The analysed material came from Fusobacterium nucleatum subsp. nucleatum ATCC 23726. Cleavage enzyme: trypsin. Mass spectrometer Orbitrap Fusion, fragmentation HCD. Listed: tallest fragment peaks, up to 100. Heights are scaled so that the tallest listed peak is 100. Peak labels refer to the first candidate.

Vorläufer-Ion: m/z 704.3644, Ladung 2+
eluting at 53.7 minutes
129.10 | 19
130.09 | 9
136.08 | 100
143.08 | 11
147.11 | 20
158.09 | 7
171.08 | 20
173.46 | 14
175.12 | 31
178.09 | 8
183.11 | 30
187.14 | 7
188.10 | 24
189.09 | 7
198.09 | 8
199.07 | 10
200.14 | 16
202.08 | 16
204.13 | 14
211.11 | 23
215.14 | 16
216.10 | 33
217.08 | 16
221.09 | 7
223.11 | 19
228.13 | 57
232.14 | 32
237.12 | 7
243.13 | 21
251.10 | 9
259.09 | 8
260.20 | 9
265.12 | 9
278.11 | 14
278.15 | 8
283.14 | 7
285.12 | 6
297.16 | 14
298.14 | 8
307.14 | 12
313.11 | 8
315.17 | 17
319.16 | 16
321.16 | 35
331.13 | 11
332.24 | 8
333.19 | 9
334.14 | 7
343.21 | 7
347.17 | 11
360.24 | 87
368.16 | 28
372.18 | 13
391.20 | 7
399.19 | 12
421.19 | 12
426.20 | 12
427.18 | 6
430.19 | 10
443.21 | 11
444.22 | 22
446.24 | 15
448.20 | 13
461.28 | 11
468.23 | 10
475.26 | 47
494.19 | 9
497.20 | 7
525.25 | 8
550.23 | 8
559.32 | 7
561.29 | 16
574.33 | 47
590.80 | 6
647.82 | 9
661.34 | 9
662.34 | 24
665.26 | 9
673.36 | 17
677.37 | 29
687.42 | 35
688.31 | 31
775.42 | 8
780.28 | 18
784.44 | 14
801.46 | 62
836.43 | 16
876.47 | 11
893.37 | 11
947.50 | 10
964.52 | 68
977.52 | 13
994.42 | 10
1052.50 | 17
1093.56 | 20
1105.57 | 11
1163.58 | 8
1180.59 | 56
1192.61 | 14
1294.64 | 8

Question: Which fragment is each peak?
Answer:
147.11 y1 +K
360.24 y3 +GR
475.26 y4 +D
574.33 y5 +V
687.42 y6 +L
801.46 y7 +N
964.52 y8 +Y
1093.56 y9 +E
1180.59 y10 +S
590.80 y10^2+
1294.64 y11 +N
647.82 y11^2+
228.13 b2 +LN
315.17 b3 +S
129.10 y1-18
130.09 y1-17
343.21 y3-17
784.44 y7-17
947.50 y8-17
1163.58 y10-17
211.11 b2-17
297.16 b3-18
298.14 b3-17
426.20 b4-18
427.18 b4-17
200.14 a2
189.09 int SE-28
199.07 int SE-18
202.08 int NS
217.08 int SE
278.11 int YN
313.11 int NSE-18
331.13 int NSE
391.20 int YNL
494.19 int NSEY
136.08 Y immonium

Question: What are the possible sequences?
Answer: LNSEYNLVDGRK
Reliability: confident, 99%
Competing matches: none in contention
Apparently also in the isolation window: YSYTIDDENC(cam)K (2+, m/z 704.29): b2 251.10, y2 307.14, y3 421.19, y4 550.23, y5 665.26, y6 780.28, y7 893.37, y8 994.42